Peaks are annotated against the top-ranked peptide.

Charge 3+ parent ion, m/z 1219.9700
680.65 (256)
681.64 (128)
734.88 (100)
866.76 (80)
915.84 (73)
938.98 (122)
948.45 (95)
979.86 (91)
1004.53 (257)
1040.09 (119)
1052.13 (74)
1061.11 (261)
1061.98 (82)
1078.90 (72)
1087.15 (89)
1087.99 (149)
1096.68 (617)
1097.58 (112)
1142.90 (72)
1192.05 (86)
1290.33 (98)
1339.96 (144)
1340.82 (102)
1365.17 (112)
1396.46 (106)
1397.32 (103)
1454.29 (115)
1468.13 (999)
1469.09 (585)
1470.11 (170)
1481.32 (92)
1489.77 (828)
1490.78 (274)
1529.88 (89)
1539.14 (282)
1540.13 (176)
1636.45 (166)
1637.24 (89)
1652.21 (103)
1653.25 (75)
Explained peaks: 915.84 y8+ | 1142.90 y10+ +NL | 1468.13 y13+ +PDL | 734.88 y13++ | 1539.14 y14+ +A | 1652.21 y15+ +L | 1365.17 y25++ | 1469.09 y13+ isotope | 1540.13 y14+ isotope | 1653.25 y15+ isotope
Call: M[+15.9949]ALWLDAIENHPTVQSAILAPDLNLENANVIQK
Est. probability: 0.60

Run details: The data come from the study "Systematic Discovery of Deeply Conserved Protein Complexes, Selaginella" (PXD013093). The sample was taken from Selaginella moellendorffii. The sample: run type: fraction series; material: green tissue; extract: native protein extract, size exclusion chromatography; fraction: SEC fraction 26. Enzymatic digestion was performed using trypsin. The instrument was Orbitrap Fusion Lumos. Fragment masses are of low resolution, good to about 0.5 m/z.